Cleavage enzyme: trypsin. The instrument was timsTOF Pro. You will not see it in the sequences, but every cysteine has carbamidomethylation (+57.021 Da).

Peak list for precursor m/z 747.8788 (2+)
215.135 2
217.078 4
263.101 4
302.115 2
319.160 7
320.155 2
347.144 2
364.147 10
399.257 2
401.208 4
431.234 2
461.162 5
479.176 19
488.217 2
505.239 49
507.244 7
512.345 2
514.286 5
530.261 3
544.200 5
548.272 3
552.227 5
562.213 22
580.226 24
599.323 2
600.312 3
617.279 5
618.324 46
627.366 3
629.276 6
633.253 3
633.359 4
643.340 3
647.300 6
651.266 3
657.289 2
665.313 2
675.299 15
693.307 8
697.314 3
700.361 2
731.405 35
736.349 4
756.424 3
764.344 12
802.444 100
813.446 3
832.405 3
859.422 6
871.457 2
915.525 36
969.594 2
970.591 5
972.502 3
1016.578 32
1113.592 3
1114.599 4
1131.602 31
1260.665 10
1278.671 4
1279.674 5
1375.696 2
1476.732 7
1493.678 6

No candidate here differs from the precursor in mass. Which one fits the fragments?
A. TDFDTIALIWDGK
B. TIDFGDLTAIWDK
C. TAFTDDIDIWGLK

TDFDTIALIWDGK, choice A.

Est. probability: 99%
Peak identities: int(DF) at 263.101; int(WD) at 302.115; y3 at 319.160; b3 at 364.147; int(TIAL) at 399.257; b4-18 at 461.162; b4 at 479.176; y4-17 at 488.217; y4 at 505.239; a5 at 552.227; b5-18 at 562.213; b5 at 580.226; y5-18 at 600.312; y5 at 618.324; a6 at 665.313; b6-18 at 675.299; b6 at 693.307; y6 at 731.405; a7 at 736.349; b7 at 764.344; y7 at 802.444; b8-18 at 859.422; y8 at 915.525; b9-18 at 972.502; y9 at 1016.578; y10-18 at 1113.592; y10-18 13C at 1114.599; y10 at 1131.602; y11-18 at 1260.665; y11 at 1278.671; y11 13C at 1279.674; y12-18 at 1375.696